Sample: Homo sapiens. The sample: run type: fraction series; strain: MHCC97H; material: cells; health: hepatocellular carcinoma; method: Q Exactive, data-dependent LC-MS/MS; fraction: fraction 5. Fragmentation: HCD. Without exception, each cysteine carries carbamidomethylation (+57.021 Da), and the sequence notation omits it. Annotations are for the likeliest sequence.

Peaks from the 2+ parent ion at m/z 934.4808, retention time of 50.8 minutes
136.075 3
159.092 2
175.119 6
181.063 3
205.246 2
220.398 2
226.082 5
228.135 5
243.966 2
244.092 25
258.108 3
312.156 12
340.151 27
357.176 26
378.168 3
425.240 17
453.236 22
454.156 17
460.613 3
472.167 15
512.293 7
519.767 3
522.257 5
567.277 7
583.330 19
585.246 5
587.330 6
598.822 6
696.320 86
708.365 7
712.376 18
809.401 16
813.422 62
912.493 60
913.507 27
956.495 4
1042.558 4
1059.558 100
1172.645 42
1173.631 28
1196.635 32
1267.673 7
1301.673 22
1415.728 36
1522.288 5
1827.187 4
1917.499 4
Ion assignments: 175.119 [y(1)]; 512.293 [y(4)]; 583.330 [y(5)]; 712.376 [y(6)]; 813.422 [y(7)]; 912.493 [y(8)]; 1059.558 [y(9)]; 1172.645 [y(10)]; 1301.673 [y(11)]; 1415.728 [y(12)]; 708.365 [y(12)++]; 340.151 [b(3)]; 453.236 [b(4)]; 567.277 [b(5)]; 696.320 [b(6)]; 809.401 [b(7)]; 312.156 [a(3)]; 425.240 [a(4)]; 226.082 [int. NE-H2O]; 228.135 [int. IN]; 244.092 [int. NE]; 357.176 [int. INE]
Rank 1: [Gln->pyro-Glu]-QEVINELFVTEASHLR
ID confidence: almost certain, 99%
Theoretical neutral mass: 1866.9476 Da
Precursor mass error: -0.3 ppm
Intensity explained: 76%
Backbone bonds with an ion: 11 of 15
Protein match: Rho guanine nucleotide exchange factor 11 (ARHGEF11, O15085)
Position in protein: 736-751
Organism: Homo sapiens
Precursor neutral mass: 1866.947 Da
Residues the ladder does not order: Q1-V3, S13-L15